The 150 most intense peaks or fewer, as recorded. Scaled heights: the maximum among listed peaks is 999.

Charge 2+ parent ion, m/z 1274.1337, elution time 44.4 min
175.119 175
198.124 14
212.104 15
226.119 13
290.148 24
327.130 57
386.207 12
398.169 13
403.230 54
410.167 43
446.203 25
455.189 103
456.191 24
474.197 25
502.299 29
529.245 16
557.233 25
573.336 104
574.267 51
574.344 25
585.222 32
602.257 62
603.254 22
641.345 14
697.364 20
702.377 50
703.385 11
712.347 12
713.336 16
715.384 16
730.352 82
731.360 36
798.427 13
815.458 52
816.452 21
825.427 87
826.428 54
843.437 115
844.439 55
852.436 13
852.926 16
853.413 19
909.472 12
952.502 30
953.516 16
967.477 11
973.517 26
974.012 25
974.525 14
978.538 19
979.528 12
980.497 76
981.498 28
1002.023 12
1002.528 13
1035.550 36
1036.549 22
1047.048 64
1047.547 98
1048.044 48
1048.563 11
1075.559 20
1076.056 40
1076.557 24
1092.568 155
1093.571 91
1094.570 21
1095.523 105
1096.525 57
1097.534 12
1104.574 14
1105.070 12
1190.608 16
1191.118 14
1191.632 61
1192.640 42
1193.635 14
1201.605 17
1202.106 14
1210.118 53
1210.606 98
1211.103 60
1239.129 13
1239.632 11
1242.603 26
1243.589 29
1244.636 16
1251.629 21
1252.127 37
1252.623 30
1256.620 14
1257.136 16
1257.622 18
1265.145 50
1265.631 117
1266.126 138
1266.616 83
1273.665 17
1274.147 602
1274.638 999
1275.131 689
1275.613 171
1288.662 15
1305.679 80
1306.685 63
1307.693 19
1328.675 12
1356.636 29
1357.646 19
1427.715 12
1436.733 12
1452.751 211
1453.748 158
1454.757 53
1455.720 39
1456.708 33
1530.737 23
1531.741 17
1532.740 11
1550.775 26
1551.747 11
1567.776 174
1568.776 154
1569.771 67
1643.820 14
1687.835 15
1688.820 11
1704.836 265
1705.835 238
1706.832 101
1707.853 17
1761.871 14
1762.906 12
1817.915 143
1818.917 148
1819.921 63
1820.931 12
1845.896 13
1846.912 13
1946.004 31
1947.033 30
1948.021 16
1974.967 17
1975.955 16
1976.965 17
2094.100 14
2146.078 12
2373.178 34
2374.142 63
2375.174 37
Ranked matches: {"[+57.0215]-APNDFKLHDFNVGGYIEAVLDR": "very likely"}
PTMs: carbamidomethylation on the N-terminus; Chemical formula: C115H171N31O35; Theoretical neutral mass: 2546.2554 Da; Precursor mass error: -1.0 ppm; Explained intensity: 58%
Identified fragments: 175.12 is y1 | 198.12 is a2 | 212.10 is internal-PN | 226.12 is b2 | 290.15 is y2 | 327.13 is internal-PND | 386.21 is y3-NH3 | 403.23 is y3 | 455.19 is b4 | 456.19 is b4 M+1 | 474.20 is internal-PNDF | 502.30 is y4 | 573.34 is y5 | 574.27 is a5 | 574.34 is y5 M+1 | 585.22 is b5-NH3 | 602.26 is b5 | 603.25 is b5 M+1 | 702.38 is y6 | 703.39 is y6 M+1 | 712.35 is b6-H2O | 713.34 is b6-NH3 | 730.35 is b6 | 731.36 is b6 M+1 | 798.43 is y7-NH3 | 815.46 is y7 | 825.43 is b7-H2O | 826.43 is b7-H2O M+1 | 843.44 is b7 | 844.44 is b7 M+1 | 852.93 is y15++ | 909.47 is y16++ | 952.50 is a8 | 973.52 is y17++ | 974.01 is y17++ M+1 | 978.54 is y8 | 980.50 is b8 | 981.50 is b8 M+1 | 1035.55 is y9 | 1036.55 is y9 M+1 | 1047.05 is y18++ | 1047.55 is y18++ M+1 | 1048.04 is y18++ M+2 | 1075.56 is y10-NH3 | 1076.56 is y10-NH3 M+1 | 1092.57 is y10 | 1093.57 is y10 M+1 | 1094.57 is y10 M+2 | 1095.52 is b9 | 1096.53 is b9 M+1 | 1097.53 is b9 M+2 | 1104.57 is y19++ | 1105.07 is y19++ M+1 | 1191.63 is y11 | 1192.64 is y11 M+1 | 1193.64 is y11 M+2 | 1201.61 is y21-NH3++ | 1202.11 is y21-NH3++ M+1 | 1210.12 is y21++ | 1242.60 is b10 | 1265.15 is p-H2O++ | 1265.63 is p-NH3++ | 1266.13 is p-NH3++ M+1 | 1288.66 is y12-NH3 | 1305.68 is y12 | 1306.69 is y12 M+1 | 1307.69 is y12 M+2 | 1356.64 is b11 | 1357.65 is b11 M+1 | 1427.72 is a12 | 1452.75 is y13 | 1453.75 is y13 M+1 | 1454.76 is y13 M+2 | 1455.72 is b12 | 1551.75 is b14-H2O | 1567.78 is y14 | 1568.78 is y14 M+1 | 1569.77 is y14 M+2 | 1687.84 is y15-NH3 | 1704.84 is y15 | 1705.84 is y15 M+1 | 1706.83 is y15 M+2 | 1817.92 is y16 | 1818.92 is y16 M+1 | 1819.92 is y16 M+2 | 1820.93 is y16 M+3 | 1845.90 is b16 | 1846.91 is b16 M+1 | 1946.00 is y17 | 2373.18 is b21

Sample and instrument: The biological source of the sample is Sus scrofa domesticus. Sample conditions: material: decellularized heart extracellular matrix hydrogel. The proteins had been digested by trypsin. Instrument: Q Exactive HF; fragmentation: HCD.